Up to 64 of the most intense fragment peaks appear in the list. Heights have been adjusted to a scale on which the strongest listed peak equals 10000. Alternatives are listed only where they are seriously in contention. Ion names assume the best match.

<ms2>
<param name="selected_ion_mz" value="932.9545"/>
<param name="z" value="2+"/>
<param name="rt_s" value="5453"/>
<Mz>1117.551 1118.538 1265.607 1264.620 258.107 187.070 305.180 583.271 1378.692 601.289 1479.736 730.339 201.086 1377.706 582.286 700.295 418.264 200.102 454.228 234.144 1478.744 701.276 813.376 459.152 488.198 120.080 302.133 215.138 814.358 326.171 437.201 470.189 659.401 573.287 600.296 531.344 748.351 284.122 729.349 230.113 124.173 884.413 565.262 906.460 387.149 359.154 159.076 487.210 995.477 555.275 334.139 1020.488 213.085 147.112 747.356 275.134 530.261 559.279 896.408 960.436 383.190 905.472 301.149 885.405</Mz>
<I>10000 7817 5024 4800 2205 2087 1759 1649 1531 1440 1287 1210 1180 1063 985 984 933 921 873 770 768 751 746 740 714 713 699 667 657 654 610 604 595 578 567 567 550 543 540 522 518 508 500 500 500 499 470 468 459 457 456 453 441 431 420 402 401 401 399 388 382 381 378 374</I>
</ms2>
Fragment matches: 147.11 y1 +K; 234.14 y2 +S; 305.18 y3 +A; 418.26 y4 +I; 531.34 y5 +L; 659.40 y6 +Q; 905.47 y8 +MD; 1020.49 y9 +D; 1117.55 y10 +P; 559.28 y10^2+; 1264.62 y11 +F; 1377.71 y12 +L; 1478.74 y13 +T; 187.07 b2 +GE; 258.11 b3 +A; 387.15 b4 +Q(+0.98); 488.20 b5 +T; 748.35 b7 +LF; 960.44 b9 +PD; 470.19 b5-H2O; 583.27 b6-H2O; 730.34 b7-H2O; 159.08 a2; 230.11 a3; 359.15 a4; 201.09 int(EA); 213.09 int(PD); 215.14 int(TL); 284.12 int(AQ(+0.98)T-H2O); 302.13 int(AQ(+0.98)T); 459.15 int(PDMD); 700.30 int(PDMDQL); 120.08 imm(F); 1479.74 y13 M+1
Top candidate: GEAQ(+0.98)TLFPDMDQLIASK
Posterior probability: 0.98
Other candidates: n/a
Modifications: deamidation on Q4
Formula: C81H129N19O29S
Theoretical neutral mass: 1863.8924 Da
Matched intensity: 58%
Bond coverage: 14 of 16
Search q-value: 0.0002
Protein: Uncharacterized protein (AXG93_2294s1090, A0A176WFB3)
Species: Marchantia polymorpha

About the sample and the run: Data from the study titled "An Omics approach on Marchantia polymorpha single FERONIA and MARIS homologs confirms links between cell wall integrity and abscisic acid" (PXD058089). Source species: Marchantia polymorpha. Recorded for this sample: run type: fraction series; material: thallus with rhizoids; pooled conditions: Tak-1, Tak-2, Mpfer-1, Mpmri-1; extract: strong cation exchange fractionation; fraction: SCX fraction 5. For digestion, trypsin was used. The spectra come from Q Exactive Plus, and fragmentation was by HCD.